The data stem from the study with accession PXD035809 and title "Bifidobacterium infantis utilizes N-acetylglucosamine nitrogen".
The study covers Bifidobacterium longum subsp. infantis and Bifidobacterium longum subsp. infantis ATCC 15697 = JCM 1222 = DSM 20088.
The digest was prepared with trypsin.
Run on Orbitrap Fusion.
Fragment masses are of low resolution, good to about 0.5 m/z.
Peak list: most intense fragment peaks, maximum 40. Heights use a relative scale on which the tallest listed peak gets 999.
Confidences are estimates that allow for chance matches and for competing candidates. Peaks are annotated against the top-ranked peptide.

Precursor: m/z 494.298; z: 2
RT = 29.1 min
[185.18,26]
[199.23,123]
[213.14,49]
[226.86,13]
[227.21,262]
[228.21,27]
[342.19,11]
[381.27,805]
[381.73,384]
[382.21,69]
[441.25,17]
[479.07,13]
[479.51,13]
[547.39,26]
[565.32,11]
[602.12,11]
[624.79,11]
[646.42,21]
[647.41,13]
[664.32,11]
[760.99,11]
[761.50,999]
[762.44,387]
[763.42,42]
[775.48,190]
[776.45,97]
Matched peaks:
- 761.50: y7
- 381.27: y7^2
- 227.21: b2 +IL
- 547.39: y5-H2O
- 646.42: y6-H2O
- 199.23: a2
- 762.44: y7 M+1
Peptide: ILPVSSMLK
Certainty: 90%
Other candidates: none in contention
Modified residues: none
Backbone bonds with an ion: 1 of 8
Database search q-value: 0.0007
From protein: L-lactate dehydrogenase 2 (ldh2, P0CW93)
Location: 259-267
Organism: Bifidobacterium longum
Order not fixed by the main ion series: P3-K9